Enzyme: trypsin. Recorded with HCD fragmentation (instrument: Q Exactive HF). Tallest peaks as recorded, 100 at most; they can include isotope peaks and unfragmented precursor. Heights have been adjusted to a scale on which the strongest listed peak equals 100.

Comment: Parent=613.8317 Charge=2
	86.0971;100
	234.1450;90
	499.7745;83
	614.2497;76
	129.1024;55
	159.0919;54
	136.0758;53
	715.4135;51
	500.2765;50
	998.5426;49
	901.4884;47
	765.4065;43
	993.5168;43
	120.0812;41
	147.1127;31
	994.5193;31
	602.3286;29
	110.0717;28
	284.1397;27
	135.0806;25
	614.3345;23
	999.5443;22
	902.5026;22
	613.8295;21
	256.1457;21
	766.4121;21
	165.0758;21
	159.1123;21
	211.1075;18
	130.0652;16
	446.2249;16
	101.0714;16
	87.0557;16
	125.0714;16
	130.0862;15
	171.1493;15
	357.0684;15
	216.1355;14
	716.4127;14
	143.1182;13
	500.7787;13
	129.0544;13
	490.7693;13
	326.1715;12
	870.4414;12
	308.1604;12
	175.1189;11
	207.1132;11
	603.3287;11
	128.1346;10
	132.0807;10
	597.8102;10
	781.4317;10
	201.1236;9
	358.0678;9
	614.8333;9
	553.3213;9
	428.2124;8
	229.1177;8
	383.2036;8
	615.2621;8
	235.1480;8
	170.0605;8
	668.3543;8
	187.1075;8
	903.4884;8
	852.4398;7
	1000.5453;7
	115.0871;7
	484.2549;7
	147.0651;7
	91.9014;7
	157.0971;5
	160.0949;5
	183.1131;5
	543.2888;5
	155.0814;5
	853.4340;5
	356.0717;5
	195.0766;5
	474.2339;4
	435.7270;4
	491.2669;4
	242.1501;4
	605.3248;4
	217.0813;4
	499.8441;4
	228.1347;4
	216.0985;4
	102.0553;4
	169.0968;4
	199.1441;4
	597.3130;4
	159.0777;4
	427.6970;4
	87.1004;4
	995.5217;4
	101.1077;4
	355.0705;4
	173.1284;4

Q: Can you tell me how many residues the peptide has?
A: 10 residues in total.

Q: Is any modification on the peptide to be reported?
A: Yes. Modification entry: formylation on the N-terminus.

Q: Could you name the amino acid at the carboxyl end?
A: That is lysine (K).

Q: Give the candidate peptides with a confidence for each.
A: [Formyl]-LSPWIRPDSK (confidence 90%)

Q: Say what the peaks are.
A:
86.0971,imm. L/I
234.1450,y2
499.7745,y8^2+
129.1024,y1-18
159.0919,imm. W
715.4135,y6
500.2765,y8^2+ isotope
998.5426,y8
901.4884,y7
765.4065,internal-PWIRPD
993.5168,b8
147.1127,y1
994.5193,b8 isotope
602.3286,y5
284.1397,internal-PW
614.3345,precursor^2+ isotope
999.5443,y8 isotope
613.8295,precursor^2+
256.1457,internal-PW-28
766.4121,internal-PWIRPD isotope
211.1075,b2-18
446.2249,y4
130.0862,y1-17
216.1355,y2-18
716.4127,y6 isotope
500.7787,y8^2+ 2nd isotope
490.7693,y8-18^2+
326.1715,b3
308.1604,b3-18
603.3287,y5 isotope
781.4317,b6
201.1236,a2
614.8333,precursor^2+ 2nd isotope
553.3213,internal-PWIR
428.2124,y4-18
229.1177,b2
235.1480,y2 isotope
1000.5453,y8 2nd isotope
484.2549,internal-SPWI
160.0949,imm. W isotope
543.2888,y9^2+
491.2669,y8-18^2+ isotope
87.1004,imm. L/I isotope
995.5217,b8 2nd isotope
101.1077,imm. K